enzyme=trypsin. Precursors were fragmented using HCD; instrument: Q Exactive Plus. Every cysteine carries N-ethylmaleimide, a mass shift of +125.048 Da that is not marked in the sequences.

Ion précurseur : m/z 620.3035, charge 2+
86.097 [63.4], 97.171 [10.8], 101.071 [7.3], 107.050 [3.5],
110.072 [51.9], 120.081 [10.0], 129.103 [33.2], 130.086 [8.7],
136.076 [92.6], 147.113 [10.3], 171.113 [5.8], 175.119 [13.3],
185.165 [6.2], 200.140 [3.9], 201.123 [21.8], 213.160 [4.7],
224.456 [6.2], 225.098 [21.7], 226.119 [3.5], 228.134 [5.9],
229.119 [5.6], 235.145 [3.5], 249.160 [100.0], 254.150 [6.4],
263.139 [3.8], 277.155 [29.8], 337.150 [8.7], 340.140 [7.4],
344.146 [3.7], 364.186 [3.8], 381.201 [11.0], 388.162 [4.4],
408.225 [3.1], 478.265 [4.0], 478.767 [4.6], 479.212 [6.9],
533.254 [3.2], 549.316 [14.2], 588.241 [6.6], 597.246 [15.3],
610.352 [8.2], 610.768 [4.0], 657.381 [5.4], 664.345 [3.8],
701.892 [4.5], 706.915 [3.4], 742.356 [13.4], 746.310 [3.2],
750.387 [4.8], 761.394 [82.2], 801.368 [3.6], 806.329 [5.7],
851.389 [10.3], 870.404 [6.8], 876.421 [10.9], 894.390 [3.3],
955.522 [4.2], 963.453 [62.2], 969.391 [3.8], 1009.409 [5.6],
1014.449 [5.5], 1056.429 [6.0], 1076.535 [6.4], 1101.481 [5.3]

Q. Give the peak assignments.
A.
175.119: y1
549.316: y4
664.345: y5
761.394: y6
381.201: y6²⁺
876.421: y7
963.453: y8
1076.535: y9
277.155: b2
364.186: b3
479.212: b4
249.160: a2
200.140: NL-CO internal
201.123: LS internal
228.134: NL internal
86.097: immonium L/I
120.081: immonium F
136.076: immonium Y

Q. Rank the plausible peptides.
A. YLSDPDFNLR, secure